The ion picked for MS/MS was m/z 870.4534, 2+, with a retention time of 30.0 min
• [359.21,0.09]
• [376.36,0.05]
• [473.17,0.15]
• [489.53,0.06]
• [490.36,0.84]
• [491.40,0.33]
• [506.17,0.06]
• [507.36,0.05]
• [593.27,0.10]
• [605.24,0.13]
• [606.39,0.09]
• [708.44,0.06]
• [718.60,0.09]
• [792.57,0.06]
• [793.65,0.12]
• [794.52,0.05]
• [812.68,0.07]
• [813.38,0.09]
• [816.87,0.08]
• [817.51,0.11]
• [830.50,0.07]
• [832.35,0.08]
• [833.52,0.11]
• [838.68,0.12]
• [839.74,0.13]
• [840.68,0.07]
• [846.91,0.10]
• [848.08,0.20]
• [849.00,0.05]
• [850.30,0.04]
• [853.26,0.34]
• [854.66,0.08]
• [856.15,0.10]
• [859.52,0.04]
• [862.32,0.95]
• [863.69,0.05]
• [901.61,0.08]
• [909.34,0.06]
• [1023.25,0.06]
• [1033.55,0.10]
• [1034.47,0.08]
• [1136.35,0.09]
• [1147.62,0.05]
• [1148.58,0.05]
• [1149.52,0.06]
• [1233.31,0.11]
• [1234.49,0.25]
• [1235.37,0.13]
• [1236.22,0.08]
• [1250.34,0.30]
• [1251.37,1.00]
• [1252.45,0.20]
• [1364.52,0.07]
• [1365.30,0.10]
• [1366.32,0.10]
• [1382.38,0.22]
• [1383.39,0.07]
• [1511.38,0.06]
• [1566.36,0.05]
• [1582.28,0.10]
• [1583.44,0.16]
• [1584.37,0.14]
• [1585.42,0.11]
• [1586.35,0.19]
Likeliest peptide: [TMT6plex]-EFSNSNNLDNK[TMT6plex]
Posterior probability: 0.99
Elemental formula: C68[13C]8H120N18[15N]2O26 | Explained intensity: 40% | Cleavages seen: 8 of 10 | Observed mass: 1738.892 Da | Order not shown by the fragments: S5-N6, N7-L8
Peak labels: 862.32: precursor-17(2+) | 490.36: y2 | 491.40: y2 iso1 | 1250.34: b9 | 1234.49: y9 | 473.17: y2-17 | 1235.37: y9 iso1 | 605.24: y3 | 1033.55: y7 | 593.27: b3 | 359.21: b1 | 1034.47: y7 iso1 | 832.35: y5 | 506.17: b2 | 376.36: y1 | 1147.62: y8

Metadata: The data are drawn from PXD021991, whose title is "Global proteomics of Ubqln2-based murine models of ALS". Species listed for the study: Homo sapiens and Mus musculus. Sample details: material: hippocampus; tmt channels: Ubqln2 knockout and wild type littermates mixed; method: TMT10-plex SPS-MS3, Orbitrap Fusion; fraction: 1. Protein cleavage by trypsin. MS/MS fragmentation: CID. Low-resolution MS/MS; allow 0.5 m/z on fragment masses.